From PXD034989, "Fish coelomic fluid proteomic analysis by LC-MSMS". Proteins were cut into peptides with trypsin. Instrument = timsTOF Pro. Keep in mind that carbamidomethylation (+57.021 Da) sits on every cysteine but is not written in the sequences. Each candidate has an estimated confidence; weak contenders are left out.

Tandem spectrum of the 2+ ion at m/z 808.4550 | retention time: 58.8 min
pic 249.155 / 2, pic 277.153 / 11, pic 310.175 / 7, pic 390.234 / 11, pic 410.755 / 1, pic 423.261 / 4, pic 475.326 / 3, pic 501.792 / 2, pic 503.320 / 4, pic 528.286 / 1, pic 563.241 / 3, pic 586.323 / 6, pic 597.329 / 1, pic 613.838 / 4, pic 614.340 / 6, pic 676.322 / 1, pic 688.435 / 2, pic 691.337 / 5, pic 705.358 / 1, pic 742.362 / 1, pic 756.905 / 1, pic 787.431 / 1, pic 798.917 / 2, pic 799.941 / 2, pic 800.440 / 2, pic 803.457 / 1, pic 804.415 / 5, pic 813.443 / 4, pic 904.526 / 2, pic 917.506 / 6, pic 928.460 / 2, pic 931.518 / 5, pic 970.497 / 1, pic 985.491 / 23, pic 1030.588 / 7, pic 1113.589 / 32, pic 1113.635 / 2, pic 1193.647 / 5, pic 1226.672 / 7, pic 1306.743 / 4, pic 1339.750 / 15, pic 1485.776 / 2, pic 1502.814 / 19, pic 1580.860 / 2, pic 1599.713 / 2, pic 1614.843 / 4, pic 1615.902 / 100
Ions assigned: {"310.175": "y2 +YK", "423.261": "y3 +I", "586.323": "y4 +Y", "813.443": "y6 +QV", "928.460": "y7 +D", "985.491": "y8 +G", "1113.589": "y9 +K", "1226.672": "y10 +I", "613.838": "y10 2+", "1339.750": "y11 +L", "1502.814": "y12 +Y", "277.153": "b2 +IY", "390.234": "b3 +L", "503.320": "b4 +I", "688.435": "b6 +KG", "803.457": "b7 +D", "931.518": "b8 +Q", "1030.588": "b9 +V", "1193.647": "b10 +Y", "597.329": "b10 2+", "1306.743": "b11 +I", "1485.776": "y12-NH3", "249.155": "a2", "475.326": "a4", "799.941": "parent-NH3 2+", "1615.902": "parent", "614.340": "y10 2+ isotope", "800.440": "parent-NH3 2+ isotope"}
Best match: IYLIKGDQVYIYK [very high]
Modifications: none
Formula: C79H122N16O20
Residues whose order the peaks leave open: Y12-K13